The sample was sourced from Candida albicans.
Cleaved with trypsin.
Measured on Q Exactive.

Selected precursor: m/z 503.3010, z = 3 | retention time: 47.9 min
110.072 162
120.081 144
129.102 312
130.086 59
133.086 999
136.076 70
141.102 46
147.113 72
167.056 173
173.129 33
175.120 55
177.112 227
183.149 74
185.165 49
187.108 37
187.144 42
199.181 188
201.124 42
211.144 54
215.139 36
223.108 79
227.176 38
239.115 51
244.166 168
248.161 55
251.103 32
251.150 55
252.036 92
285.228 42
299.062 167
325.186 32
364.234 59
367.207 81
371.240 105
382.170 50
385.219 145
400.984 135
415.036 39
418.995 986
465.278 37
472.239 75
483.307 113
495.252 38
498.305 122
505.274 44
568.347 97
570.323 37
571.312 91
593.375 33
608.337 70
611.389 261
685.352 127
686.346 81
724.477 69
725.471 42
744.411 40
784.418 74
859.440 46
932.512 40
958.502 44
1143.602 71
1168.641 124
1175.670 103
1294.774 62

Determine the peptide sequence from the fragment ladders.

Precursor m/z = 503.3010, charge = 3+, neutral mass = 1506.881 Da.

y ladder as read from the C-terminus, with water plus a proton (19.018) as the base:
y1 147.113: +128.095 = K
y2 248.161: +101.048 = T
y3 385.219: +137.058 = H
y4 498.305: +113.086 = L/I
y5 611.389: +113.084 = L/I
y6 724.477: +113.088 = L/I
y? 1294.774: +570.297 = a stretch that the mass alone does not identify
Remaining mass between the last y ion and MH+: 213.11 = a gap that could be G + R, or N + V

b ions read from the N-terminal end; the starting point is a proton (1.007):
b? 570.323: +569.316 = a stretch that the mass alone does not identify
b? 685.352: +115.029 = D
b? 784.418: +99.066 = V

Between the cleavages of b 570.323 and y 1294.774, by the precursor mass: 356.20 = a stretch that the mass alone does not identify

Combined: <gap 213.11><gap 356.20>DVLLLHTK. These steps give only the mass of each gap. Mass does not tell L from I, so L stands for either.

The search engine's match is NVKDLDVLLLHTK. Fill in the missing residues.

The gap of 213.11 is NV, calculated 213.111.
The gap of 356.20 is KDL, calculated 356.206.
Peptide mass: 1506.877 Da (calculated).

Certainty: secure
Peak labels:
immonium H	110.07
y1-H2O	129.10
y1-NH3	130.09
y1	147.11
y2	248.16
b3-NH3	325.19
y3-H2O	367.21
y3	385.22
y4	498.31
b5	570.32
y5-H2O	593.38
y5	611.39
b6	685.35
y6	724.48
b7	784.42
y11	1294.77